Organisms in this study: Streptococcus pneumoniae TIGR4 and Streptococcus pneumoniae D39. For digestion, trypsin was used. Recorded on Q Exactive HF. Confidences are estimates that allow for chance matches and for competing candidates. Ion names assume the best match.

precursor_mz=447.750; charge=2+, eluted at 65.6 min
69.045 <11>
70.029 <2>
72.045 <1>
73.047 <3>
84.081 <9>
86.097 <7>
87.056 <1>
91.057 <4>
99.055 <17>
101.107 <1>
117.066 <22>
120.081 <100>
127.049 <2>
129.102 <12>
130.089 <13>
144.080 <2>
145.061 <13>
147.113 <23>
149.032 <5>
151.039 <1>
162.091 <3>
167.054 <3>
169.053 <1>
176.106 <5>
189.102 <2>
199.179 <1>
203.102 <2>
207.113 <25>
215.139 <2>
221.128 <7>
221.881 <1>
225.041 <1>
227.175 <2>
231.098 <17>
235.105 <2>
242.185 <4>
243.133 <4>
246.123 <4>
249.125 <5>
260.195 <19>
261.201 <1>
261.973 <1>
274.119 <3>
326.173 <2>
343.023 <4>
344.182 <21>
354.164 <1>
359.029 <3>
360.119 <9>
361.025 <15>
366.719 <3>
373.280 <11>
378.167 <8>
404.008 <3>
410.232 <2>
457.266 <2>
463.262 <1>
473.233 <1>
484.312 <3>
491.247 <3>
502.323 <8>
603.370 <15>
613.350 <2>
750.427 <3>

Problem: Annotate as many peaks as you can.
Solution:
147.113 → y1 +K
260.195 → y2 +L
373.280 → y3 +L
502.323 → y4 +E
603.370 → y5 +T
145.061 → b2 +GS
129.102 → y1-H2O
242.185 → y2-H2O
484.312 → y4-H2O
366.719 → y6-H2O^2
410.232 → y7-H2O^2
127.049 → b2-H2O
274.119 → b3-H2O
117.066 → a2
199.179 → internal LL-CO
203.102 → internal TE-CO
207.113 → internal SF-CO
215.139 → internal EL-CO
221.128 → internal FT-CO
227.175 → internal LL
231.098 → internal TE
235.105 → internal SF
243.133 → internal EL
249.125 → internal FT
326.173 → internal TEL-H2O
344.182 → internal TEL
378.167 → internal FTE
457.266 → internal TELL
491.247 → internal FTEL
84.081 → K-NH3 immonium
86.097 → L/I immonium
101.107 → K immonium
120.081 → F immonium

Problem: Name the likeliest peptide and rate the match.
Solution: GSFTELLK
Conf.: high

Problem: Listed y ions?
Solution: y1, y2, y3, y4 and y5.